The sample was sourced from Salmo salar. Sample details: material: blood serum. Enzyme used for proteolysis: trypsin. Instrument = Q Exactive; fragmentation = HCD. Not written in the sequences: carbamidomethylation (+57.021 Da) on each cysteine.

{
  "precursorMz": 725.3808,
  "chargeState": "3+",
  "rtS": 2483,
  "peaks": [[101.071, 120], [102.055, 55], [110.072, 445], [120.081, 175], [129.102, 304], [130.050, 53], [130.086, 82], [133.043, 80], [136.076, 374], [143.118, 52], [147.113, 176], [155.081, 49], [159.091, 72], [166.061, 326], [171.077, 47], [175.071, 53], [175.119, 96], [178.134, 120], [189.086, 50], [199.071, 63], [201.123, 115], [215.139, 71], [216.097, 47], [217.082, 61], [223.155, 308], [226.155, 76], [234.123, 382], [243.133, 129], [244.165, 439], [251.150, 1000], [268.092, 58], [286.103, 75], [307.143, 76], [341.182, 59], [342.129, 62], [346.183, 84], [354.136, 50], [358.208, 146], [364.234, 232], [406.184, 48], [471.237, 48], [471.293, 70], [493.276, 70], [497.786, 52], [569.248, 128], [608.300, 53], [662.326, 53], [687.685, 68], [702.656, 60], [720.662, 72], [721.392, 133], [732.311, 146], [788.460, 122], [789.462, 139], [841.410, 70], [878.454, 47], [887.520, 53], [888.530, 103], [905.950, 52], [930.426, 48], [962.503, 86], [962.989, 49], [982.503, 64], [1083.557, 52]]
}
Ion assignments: 147.113 = y1 +K, 244.165 = y2 +P, 358.208 = y3 +N, 471.293 = y4 +I, 982.503 = y8, 1083.557 = y9 +T, 905.950 = y15++, 962.503 = y16++ +L, 687.685 = y17+++ +H, 251.150 = b2 +LH, 364.234 = b3 +L, 493.276 = b4 +E, 721.392 = b6 +LD, 129.102 = y1-H2O, 130.086 = y1-NH3, 226.155 = y2-H2O, 341.182 = y3-NH3, 662.326 = y11-NH3++, 223.155 = a2, 215.139 = int(LE-CO), 243.133 = int(LE), 101.071 = Q immonium, 102.055 = E immonium, 110.072 = H immonium, 133.043 = C(cam) immonium
Candidate: LHLELDLQETTCHIINPK
Estimated confidence: confident, 99%
Calculated monoisotopic mass: 2173.1201 Da
Error: +0.2 ppm
Matched intensity: 54%
Bond coverage: 11 of 17
Protein: Alpha-2-HS-glycoprotein 1 (ahsg1, A0A1S3KKE9)
Location: 81-98
Species: Salmo salar
Observed mass: 2173.121 Da
Residues whose order the peaks leave open: L5-D6, L7-E9, T11-I14